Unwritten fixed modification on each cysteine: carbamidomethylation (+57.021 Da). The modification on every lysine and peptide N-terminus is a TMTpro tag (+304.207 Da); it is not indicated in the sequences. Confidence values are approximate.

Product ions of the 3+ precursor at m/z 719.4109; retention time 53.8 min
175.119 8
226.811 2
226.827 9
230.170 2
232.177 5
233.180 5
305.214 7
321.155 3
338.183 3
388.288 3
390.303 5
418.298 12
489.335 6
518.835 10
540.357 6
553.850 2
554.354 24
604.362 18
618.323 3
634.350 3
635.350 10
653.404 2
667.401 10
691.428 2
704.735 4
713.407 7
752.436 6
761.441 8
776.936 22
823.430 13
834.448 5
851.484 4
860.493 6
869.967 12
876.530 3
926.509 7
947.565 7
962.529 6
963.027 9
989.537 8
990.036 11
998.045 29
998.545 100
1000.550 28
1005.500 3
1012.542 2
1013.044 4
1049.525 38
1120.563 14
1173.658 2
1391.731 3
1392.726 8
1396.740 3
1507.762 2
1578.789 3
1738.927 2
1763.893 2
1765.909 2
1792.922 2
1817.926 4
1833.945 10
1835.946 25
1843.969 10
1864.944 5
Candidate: LADKAPESTPTVYR (confidence 0.99)
Mods: only the fixed ones; Backbone bonds with an ion: 10 of 13; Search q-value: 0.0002
Peak annotations: 175.119 (y1), 338.183 (y2), 635.350 (y5), 823.430 (y7), 1049.525 (y9), 1120.563 (y10), 776.936 (y11++), 834.448 (y12++), 1738.927 (y13), 869.967 (y13++), 418.298 (b1), 489.335 (b2), 604.362 (b3), 518.835 (b4++), 554.354 (b5++), 667.401 (b7++), 761.441 (b9++), 860.493 (b11++), 321.155 (y2-NH3), 618.323 (y5-NH3), 752.436 (b9-H2O++), 851.484 (b11-H2O++), 390.303 (a1), 713.407 (precursor-H2O+++), 305.214 (whole tag)

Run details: The protease used was trypsin. What were the spectra measured on? Orbitrap Fusion Lumos.